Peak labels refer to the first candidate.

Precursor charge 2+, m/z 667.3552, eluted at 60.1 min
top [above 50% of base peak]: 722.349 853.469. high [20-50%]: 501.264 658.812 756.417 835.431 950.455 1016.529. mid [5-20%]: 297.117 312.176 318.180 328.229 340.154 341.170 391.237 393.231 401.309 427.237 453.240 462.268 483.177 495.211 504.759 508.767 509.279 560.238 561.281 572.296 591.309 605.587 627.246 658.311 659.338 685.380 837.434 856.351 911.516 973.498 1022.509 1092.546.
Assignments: 501.264: y5, 572.296: y6, 685.380: y7, 756.417: y8, 853.469: y9, 427.237: y9++, 1016.529: y10, 508.767: y10++, 318.180: b3
Suggested sequence: FGIYPALASLN[Ammonia-loss]GK, probability 70%

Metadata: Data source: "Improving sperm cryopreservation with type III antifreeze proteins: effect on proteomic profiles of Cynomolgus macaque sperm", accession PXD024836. enzyme=trypsin. The instrument in this experiment was timsTOF Pro.